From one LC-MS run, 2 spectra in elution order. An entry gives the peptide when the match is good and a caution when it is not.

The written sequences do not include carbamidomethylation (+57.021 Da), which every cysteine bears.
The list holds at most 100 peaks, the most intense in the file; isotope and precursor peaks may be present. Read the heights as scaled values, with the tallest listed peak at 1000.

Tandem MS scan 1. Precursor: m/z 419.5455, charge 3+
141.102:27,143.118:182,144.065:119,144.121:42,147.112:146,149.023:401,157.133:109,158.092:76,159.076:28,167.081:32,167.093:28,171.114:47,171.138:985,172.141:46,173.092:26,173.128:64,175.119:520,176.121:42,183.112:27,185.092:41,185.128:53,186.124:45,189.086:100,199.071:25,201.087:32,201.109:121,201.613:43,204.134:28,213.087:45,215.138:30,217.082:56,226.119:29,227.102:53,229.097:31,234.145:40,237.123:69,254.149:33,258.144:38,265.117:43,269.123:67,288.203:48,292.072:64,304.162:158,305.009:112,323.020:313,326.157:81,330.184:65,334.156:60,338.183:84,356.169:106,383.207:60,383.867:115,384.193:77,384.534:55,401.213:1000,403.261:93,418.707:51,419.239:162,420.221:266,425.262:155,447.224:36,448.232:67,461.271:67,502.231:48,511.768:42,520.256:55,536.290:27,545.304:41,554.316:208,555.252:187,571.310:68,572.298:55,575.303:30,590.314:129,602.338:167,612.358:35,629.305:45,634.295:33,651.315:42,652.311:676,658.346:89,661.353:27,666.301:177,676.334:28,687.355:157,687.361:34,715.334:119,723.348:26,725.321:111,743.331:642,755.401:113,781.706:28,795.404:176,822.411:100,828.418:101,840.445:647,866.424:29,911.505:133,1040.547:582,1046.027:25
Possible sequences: no peptide assigned

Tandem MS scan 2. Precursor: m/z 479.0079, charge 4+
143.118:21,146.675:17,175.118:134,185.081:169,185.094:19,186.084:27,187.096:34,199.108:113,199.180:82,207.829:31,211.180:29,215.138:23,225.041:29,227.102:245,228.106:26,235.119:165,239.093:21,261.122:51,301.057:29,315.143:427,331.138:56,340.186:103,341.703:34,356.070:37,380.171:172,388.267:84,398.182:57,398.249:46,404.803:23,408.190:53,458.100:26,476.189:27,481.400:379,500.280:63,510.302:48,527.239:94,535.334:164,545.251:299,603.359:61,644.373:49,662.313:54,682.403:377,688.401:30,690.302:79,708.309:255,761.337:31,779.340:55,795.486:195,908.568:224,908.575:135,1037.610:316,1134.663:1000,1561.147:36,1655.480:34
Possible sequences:
1. HPYFYAPELLFFAK[Methyl]R (confidence 0.90)
Matched intensity: 69%
Cleavages seen: 12 of 14
Residues the ladder does not order: H1-P2, A13-K14
Identified fragments:
y1 175.118
y3 388.267
y4 535.334
y5 682.403
y5++ 341.703
y6 795.486
y6++ 398.249
y7 908.575
y8 1037.610
y9 1134.663
y10++ 603.359
b2 235.119
b3 398.182
b4 545.251
b5 708.309
b6 779.340
y8-H2O++ 510.302
b3-H2O 380.171
b4-H2O 527.239
b5-H2O 690.302
b6-H2O 761.337
internal PE-CO 199.108
internal PE 227.102
internal PY 261.122
internal PEL 340.186
internal PYF 408.190
internal PE isotope 228.106

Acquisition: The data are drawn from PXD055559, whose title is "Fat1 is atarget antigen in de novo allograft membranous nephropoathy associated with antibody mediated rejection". Sample origin: Homo sapiens. Sample conditions: material: kidney allograft glomeruli (laser-microdissected, FFPE). Digestion of the proteins employed trypsin. Acquired on Q Exactive.